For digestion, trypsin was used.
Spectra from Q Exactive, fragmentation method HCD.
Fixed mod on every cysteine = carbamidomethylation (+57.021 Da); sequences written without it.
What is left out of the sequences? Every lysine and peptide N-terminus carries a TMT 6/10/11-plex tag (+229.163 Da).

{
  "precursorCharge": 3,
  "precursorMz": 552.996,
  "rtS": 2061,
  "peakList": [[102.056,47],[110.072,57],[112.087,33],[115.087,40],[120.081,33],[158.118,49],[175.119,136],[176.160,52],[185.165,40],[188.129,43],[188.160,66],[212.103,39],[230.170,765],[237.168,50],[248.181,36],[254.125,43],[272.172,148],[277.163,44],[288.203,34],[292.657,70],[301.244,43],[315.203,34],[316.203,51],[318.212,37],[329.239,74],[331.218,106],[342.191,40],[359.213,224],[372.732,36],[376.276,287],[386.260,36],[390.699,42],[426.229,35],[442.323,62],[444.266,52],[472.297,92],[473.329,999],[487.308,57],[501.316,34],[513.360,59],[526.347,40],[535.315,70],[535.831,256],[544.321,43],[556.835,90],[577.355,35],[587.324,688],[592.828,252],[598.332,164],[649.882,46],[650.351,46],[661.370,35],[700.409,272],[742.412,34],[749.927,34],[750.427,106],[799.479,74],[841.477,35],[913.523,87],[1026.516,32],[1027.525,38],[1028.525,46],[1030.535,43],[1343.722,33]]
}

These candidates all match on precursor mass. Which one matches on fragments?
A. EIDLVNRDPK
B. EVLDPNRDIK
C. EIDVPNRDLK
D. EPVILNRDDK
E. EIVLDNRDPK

A
For the b and y ions, the match counts are 14 for A, 3 for B, 6 for C, 3 for D and 11 for E.

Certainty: near certain
Annotation:
102.056 → immonium E
112.087 → immonium R-17
230.170 → cleaved tag
237.168 → y2^2+
331.218 → a1
359.213 → b1
372.732 → y4^2+
376.276 → y1
472.297 → b2
473.329 → y2
535.315 → b7^2+
535.831 → y7^2+
587.324 → b3
592.828 → b8^2+
649.882 → y9^2+
700.409 → b4
799.479 → b5
841.477 → y5-17
913.523 → b6